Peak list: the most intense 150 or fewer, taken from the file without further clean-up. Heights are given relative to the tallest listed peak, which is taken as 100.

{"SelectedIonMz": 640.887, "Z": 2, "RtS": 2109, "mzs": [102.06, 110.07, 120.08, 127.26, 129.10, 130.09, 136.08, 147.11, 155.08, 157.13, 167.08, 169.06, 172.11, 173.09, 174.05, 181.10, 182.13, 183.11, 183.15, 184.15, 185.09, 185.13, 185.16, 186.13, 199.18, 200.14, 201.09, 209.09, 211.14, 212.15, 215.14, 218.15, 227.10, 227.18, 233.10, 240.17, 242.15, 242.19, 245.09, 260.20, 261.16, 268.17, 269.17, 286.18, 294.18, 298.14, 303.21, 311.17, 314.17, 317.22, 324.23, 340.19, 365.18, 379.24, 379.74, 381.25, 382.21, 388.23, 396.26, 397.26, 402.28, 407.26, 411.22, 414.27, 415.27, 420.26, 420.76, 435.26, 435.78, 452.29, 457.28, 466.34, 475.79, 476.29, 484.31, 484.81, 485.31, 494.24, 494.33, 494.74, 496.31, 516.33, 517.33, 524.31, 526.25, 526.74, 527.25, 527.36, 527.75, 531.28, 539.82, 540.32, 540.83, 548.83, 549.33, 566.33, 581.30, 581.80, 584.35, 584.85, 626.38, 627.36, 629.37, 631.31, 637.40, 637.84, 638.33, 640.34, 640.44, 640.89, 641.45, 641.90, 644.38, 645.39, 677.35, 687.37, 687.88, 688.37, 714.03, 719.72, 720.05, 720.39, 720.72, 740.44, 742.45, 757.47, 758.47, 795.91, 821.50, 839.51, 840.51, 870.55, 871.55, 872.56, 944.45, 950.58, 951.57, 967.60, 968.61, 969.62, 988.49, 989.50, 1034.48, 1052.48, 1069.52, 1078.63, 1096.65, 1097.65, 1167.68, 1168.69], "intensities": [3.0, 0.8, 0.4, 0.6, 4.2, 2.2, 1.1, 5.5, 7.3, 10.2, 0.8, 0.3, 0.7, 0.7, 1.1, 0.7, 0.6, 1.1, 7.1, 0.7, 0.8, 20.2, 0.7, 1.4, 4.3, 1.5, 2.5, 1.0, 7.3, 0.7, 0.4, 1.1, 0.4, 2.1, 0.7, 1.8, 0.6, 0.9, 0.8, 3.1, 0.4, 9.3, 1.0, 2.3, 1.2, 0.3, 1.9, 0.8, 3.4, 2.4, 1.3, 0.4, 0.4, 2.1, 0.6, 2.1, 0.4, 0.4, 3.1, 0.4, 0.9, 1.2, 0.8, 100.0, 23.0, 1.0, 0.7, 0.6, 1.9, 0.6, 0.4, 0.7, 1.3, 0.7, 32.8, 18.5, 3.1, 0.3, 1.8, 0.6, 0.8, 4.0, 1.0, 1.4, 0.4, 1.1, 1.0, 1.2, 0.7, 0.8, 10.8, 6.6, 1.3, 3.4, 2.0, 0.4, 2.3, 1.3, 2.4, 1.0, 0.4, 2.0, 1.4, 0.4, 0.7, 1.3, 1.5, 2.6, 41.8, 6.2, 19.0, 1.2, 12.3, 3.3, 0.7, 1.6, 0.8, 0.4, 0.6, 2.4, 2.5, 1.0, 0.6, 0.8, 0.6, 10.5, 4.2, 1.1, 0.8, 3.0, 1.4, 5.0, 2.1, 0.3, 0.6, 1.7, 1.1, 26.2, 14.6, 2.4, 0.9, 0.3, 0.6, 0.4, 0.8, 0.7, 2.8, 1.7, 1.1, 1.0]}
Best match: LAEPLIQNVRK - almost certain, 99%
Modifications: none | Chemical formula: C57H101N17O16 | Intensity explained: 49% | Cleavages seen: 9 of 10 | Taxon: Homo sapiens | Neutral mass: 1279.759 Da
Fragment matches:
- 102.06: Imm-E
- 129.10: y1-H2O
- 130.09: y1-NH3
- 147.11: y1
- 157.13: a2
- 173.09: int(AE-CO)
- 183.15: int(PL-CO)
- 184.15: int(PL-CO) isotope
- 185.13: b2
- 186.13: b2 isotope
- 199.18: int(LI-CO)
- 201.09: int(AE)
- 209.09: int(EP-H2O)
- 211.14: int(PL)
- 212.15: int(PL) isotope
- 227.10: int(EP)
- 227.18: int(LI)
- 242.15: int(IQ)
- 286.18: a3
- 298.14: int(AEP)
- 303.21: y2
- 314.17: b3
- 324.23: int(PLI)
- 340.19: int(EPL)
- 379.24: y6++
- 379.74: y6++ isotope
- 402.28: y3
- 411.22: b4
- 435.78: y7++
- 452.29: int(PLIQ)
- 475.79: y8-NH3++
- 476.29: y8-NH3++ isotope
- 484.31: y8++
- 484.81: y8++ isotope
- 485.31: y8++ 2nd isotope
- 496.31: a5
- 524.31: b5
- 539.82: y9-H2O++
- 540.32: y9-H2O++ isotope
- 540.83: y9-H2O++ 2nd isotope
- 548.83: y9++
- 549.33: y9++ isotope
- 566.33: int(PLIQN)
- 584.35: y10++
- 584.85: y10++ isotope
- 627.36: y5-NH3
- 637.40: b6
- 640.89: precursor++
- 644.38: y5
- 645.39: y5 isotope
- 740.44: y6-NH3
- 757.47: y6
- 758.47: y6 isotope
- 870.55: y7
- 871.55: y7 isotope
- 872.56: y7 2nd isotope
- 950.58: y8-NH3
- 967.60: y8
- 968.61: y8 isotope
- 969.62: y8 2nd isotope
- 1078.63: y9-H2O
- 1096.65: y9
- 1097.65: y9 isotope
- 1167.68: y10
- 1168.69: y10 isotope

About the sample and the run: The sample was prepared from Homo sapiens. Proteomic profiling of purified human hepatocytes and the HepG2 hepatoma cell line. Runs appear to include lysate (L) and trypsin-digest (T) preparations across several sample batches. Conditions of this sample: method: Q Exactive, LC-MS/MS. Tandem mass spectra were obtained by HCD.